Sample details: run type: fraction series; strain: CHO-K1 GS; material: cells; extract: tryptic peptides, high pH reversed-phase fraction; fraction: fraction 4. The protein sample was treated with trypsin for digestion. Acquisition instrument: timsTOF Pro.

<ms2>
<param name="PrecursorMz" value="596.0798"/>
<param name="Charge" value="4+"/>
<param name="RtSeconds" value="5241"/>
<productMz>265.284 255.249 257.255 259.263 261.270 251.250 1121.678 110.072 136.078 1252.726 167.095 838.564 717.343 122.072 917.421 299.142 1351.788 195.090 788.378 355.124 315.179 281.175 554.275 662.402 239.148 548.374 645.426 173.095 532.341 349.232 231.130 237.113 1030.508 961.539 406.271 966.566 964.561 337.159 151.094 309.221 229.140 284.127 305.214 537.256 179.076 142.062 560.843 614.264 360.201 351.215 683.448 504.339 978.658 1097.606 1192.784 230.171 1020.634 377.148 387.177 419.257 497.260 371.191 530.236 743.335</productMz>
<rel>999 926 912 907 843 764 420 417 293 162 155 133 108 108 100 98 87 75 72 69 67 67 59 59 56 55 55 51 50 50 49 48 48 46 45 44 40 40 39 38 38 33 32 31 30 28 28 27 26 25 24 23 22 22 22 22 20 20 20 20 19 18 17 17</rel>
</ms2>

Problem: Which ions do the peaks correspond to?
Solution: 110.072 -> H immonium | 136.078 -> Y immonium | 305.214 -> intact tag | 360.201 -> y(3) | 497.260 -> y(4) | 537.256 -> y(5)-NH3 | 554.275 -> y(5) | 717.343 -> y(6) | 788.378 -> y(7) | 838.564 -> b(2) | 917.421 -> y(8) | 1030.508 -> y(9) | 1121.678 -> b(5) | 1252.726 -> b(6) | 1351.788 -> b(7)

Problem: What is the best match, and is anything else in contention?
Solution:
* (+304.21)-TK(+304.21)PADMVIEAYGHGQR (prob. 0.99)

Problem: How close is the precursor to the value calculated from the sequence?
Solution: Computed m/z 596.0777, giving +3.5 ppm error.

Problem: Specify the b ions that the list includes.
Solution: b2, b5, b6 and b7.